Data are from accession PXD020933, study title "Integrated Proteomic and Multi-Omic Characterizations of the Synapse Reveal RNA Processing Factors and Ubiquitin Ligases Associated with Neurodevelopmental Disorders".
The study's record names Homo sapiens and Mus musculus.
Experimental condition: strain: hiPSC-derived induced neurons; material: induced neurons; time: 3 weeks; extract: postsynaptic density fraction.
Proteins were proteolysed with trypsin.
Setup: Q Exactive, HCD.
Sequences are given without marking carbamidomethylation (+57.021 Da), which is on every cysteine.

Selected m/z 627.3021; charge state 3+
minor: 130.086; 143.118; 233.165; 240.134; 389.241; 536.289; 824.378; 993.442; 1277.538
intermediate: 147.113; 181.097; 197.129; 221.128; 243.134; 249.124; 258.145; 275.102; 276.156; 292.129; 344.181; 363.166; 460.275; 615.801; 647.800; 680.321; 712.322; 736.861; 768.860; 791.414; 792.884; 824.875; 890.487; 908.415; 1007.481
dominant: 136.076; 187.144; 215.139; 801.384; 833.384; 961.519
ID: TLEIEACRGM[Oxidation]NEALEK
Posterior probability: 0.99
Formula: C76H130N22O29S2
Mass error: +1.6 ppm
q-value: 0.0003
Neutral mass: 1878.884 Da
Residues the ladder does not order: T1-L2, A6-E12
Fragment assignments:
y1-NH3: 130.086
y1: 147.113
a2: 187.144
b2-H2O: 197.129
b2: 215.139
int(LE): 243.134
y2-H2O: 258.145
y2: 276.156
b3: 344.181
y3: 389.241
y4: 460.275
y11-CH4SO(2+): 615.801
y11(2+): 647.800
y12-CH4SO(2+): 680.321
y12(2+): 712.322
y13-CH4SO(2+): 736.861
y13(2+): 768.860
y14-CH4SO(2+): 801.384
y14-H2O(2+): 824.378
y14-NH3(2+): 824.875
y14(2+): 833.384